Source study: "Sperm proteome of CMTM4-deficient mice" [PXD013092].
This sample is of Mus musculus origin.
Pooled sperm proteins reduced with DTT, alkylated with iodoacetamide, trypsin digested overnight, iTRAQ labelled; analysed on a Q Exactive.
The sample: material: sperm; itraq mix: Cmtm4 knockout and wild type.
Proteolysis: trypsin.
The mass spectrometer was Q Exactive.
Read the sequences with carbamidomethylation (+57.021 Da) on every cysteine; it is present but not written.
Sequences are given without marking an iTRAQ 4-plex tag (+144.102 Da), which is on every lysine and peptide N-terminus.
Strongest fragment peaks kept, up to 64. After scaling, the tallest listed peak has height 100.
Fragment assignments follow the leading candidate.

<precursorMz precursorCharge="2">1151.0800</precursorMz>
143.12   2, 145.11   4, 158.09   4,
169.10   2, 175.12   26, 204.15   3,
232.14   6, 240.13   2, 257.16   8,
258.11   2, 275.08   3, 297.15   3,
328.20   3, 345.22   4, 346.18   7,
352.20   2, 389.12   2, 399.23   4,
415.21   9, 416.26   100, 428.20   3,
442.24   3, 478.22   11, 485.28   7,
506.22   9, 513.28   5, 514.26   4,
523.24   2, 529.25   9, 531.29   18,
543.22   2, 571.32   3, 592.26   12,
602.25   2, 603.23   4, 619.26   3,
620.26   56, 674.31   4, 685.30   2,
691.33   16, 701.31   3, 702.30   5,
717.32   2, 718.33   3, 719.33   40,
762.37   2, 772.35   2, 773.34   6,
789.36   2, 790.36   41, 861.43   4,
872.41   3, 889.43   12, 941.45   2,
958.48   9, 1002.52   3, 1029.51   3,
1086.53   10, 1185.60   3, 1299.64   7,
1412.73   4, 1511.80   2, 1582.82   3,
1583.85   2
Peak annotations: {"175.12": "y1 +R", "345.22": "y3 +AV", "416.26": "y4 +A", "531.29": "y5 +N[Deamidated]", "861.43": "y9", "958.48": "y10 +P", "1029.51": "y11 +A", "1086.53": "y12 +G", "1185.60": "y13 +V", "1299.64": "y14 +N", "1412.73": "y15 +I", "232.14": "b1 +S", "346.18": "b2 +N", "506.22": "b3 +C", "620.26": "b4 +N", "719.33": "b5 +V", "790.36": "b6 +A", "889.43": "b7 +V", "1002.52": "b8 +I", "1582.82": "b15", "158.09": "y1-NH3", "257.16": "y2-NH3", "328.20": "y3-NH3", "399.23": "y4-NH3", "514.26": "y5-NH3", "941.45": "y10-NH3", "602.25": "b4-H2O", "603.23": "b4-NH3", "701.31": "b5-H2O", "702.30": "b5-NH3", "772.35": "b6-H2O", "773.34": "b6-NH3", "872.41": "b7-NH3", "204.15": "a1", "478.22": "a3", "592.26": "a4", "691.33": "a5", "762.37": "a6", "169.10": "internal AP", "240.13": "internal APA", "258.11": "internal N[Deamidated]AA", "275.08": "internal NC", "297.15": "internal GAPA", "389.12": "internal NCN", "428.20": "internal PAAGM", "543.22": "internal PAAGMN[Deamidated]", "145.11": "cleaved tag"}
Best match: SNCNVAVINVGAPAAGMN[Deamidated]AAVR 0.99
Chemical formula: C92[13C]3H161N30[15N]O31S2 | Share of listed intensity explained: 89% | Bond coverage: 18 of 21 | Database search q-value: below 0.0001 | Residues whose order the peaks leave open: G16-M17, A20-V21